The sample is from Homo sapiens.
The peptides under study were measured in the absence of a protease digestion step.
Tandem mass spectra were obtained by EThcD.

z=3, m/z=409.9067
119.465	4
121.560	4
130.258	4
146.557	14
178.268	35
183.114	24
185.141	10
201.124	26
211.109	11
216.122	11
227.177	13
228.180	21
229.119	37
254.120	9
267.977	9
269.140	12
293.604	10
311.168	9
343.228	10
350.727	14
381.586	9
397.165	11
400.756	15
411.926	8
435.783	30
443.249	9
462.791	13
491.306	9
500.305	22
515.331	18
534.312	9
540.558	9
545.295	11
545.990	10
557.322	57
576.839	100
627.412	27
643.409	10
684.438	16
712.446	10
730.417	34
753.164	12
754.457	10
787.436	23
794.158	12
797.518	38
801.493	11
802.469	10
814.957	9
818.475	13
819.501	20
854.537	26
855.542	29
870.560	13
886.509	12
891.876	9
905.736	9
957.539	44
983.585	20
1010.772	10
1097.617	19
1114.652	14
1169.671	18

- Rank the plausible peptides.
  EVEGLGKGVARL
Confidence: 99%
Runners-up: -

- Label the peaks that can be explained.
  557.322 c11^2+, 957.539 c10, 797.518 z8, 229.119 b2, 730.417 c7, 435.783 y9^2+, 855.542 z9+1, 627.412 z6, 854.537 z9, 201.124 a2, 787.436 c8, 500.305 y10^2+, 983.585 z10, 515.331 y5, 684.438 z7, 350.727 y7^2+, 870.560 y9, 886.509 c9, 211.109 b2-18, 545.295 c5, 397.165 b4-18, 343.228 z3, 491.306 y10-18^2+

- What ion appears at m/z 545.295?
  m/z: 545.295 | Ion: c5 | Description: the first 5 residues (EVEGL), charge 1+